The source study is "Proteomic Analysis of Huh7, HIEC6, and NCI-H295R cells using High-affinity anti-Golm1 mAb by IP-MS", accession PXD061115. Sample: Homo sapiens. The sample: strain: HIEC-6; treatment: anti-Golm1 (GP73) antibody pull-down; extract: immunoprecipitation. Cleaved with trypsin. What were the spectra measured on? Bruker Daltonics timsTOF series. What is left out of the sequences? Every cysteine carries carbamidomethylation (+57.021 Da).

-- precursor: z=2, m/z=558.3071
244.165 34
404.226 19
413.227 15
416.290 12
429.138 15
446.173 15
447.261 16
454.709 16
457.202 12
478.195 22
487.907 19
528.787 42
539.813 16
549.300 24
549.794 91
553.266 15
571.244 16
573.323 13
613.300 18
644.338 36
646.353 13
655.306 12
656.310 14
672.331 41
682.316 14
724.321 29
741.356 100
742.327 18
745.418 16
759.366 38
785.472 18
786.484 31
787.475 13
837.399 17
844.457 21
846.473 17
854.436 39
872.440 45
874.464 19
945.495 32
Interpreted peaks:
244.165	y2 +PK
785.472	y7
945.495	y8 +C
446.173	b3 +(+42.01)-KCD
672.331	b5 +LI
759.366	b6 +S
872.440	b7 +I
429.138	b3-NH3
655.306	b5-NH3
741.356	b6-H2O
742.327	b6-NH3
854.436	b7-H2O
644.338	a5
844.457	a7
549.300	p-H2O^2+
549.794	p-NH3^2+
Shortlist: {"(+42.01)-KCDLISIPK": 0.90}
Mods: acetylation on the N-terminus; Intensity explained: 57%; Protein match: Coronin-1C (CORO1C, Q9ULV4); Precursor neutral mass: 1114.600 Da